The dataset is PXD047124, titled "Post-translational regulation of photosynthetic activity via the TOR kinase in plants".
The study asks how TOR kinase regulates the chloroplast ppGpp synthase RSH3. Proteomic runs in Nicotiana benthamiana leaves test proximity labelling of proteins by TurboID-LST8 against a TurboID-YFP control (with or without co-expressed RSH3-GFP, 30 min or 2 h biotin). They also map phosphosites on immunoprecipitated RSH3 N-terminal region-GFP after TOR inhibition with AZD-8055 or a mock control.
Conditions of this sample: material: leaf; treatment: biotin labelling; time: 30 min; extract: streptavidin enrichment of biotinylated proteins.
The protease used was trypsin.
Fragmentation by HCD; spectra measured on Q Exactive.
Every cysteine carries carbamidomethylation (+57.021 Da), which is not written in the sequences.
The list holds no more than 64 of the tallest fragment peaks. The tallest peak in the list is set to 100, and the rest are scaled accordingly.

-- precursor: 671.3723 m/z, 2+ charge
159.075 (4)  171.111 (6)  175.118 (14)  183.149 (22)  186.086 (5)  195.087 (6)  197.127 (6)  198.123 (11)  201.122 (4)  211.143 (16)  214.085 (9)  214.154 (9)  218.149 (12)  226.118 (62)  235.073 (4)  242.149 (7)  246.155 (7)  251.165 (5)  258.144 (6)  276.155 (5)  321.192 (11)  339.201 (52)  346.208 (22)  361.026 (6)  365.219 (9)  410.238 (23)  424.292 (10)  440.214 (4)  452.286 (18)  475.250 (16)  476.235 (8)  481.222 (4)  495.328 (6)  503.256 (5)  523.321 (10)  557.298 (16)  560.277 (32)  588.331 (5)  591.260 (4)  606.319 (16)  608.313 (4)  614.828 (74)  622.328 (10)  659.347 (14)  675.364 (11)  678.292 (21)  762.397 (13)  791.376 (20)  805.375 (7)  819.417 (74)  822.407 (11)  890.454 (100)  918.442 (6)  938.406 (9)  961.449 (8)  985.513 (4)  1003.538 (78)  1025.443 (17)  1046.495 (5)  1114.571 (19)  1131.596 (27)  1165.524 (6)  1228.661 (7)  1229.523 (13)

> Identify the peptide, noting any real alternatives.
LPQLAGSSIEGAAK (0.99)

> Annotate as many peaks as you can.
  183.149 a2
  198.123 internal PQ-CO
  201.122 y2-NH3
  211.143 b2
  214.154 internal QL-CO
  218.149 y2
  226.118 internal PQ
  242.149 internal QL
  321.192 b3-H2O
  339.201 b3
  346.208 y4
  410.238 internal PQLA
  424.292 a4
  452.286 b4
  475.250 y5
  495.328 a5
  523.321 b5
  557.298 y12-H2O^2
  588.331 y6
  606.319 y13-NH3^2
  614.828 y13^2
  675.364 y7
  762.397 y8
  819.417 y9
  890.454 y10
  1003.538 y11
  1114.571 y12-NH3
  1131.596 y12
Another precursor seems to contribute: IGFSM(+15.99)ISDAEEK/2 at m/z 671.81, with b2 171.111, y2 276.155, y4 476.235, y5 591.260, y6 678.292, y7 791.376, y8 938.406, y9 1025.443, y11 1229.523